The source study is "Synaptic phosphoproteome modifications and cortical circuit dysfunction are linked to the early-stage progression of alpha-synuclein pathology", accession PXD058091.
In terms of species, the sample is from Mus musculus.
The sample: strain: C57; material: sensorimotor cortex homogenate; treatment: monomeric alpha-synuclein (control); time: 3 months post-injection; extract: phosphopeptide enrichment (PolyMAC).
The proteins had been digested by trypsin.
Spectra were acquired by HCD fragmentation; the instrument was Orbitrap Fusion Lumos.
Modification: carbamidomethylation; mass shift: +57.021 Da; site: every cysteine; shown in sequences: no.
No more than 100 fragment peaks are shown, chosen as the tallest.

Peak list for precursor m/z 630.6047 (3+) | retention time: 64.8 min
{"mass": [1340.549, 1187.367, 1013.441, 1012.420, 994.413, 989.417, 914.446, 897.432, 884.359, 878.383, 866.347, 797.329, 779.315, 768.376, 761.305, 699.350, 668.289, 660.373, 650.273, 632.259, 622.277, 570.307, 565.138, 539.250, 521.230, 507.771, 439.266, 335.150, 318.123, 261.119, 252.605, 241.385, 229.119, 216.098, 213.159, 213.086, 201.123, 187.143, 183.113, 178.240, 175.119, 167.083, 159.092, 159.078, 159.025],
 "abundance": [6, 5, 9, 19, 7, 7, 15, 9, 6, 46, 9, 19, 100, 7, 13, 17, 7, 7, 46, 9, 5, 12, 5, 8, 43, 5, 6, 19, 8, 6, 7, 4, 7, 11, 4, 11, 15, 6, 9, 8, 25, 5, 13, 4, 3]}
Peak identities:
Imm-W 159.092
y1 175.119
internal VE-CO 201.123
internal SQ 216.098
internal VE 229.119
y3-NH3²⁺ 252.605
y3²⁺ 261.119
y2-NH3 318.123
y2 335.150
b4-H3PO4 439.266
y3 521.230
b5-H3PO4 570.307
y4-H2O 632.259
y4 650.273
b5 668.289
b6-H3PO4 699.350
y5-H2O 761.305
y5 779.315
b6 797.329
b7-H2O 866.347
y6 878.383
b7 884.359
b8-H3PO4 914.446
y7-NH3 989.417
b8-H2O 994.413
b8 1012.420
Assignment: KLQS(ph)MESQVEEWCR
Assignment confidence: 99%
Mods: phosphorylation on S4
Calculated mass: 1888.7849 Da
Precursor error: +3.9 ppm
Matched intensity: 80%
Bond coverage: 9 of 13
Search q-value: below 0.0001
Protein: Spectrin beta chain (Sptbn4, Q8VIE5)
Precursor neutral mass: 1888.792 Da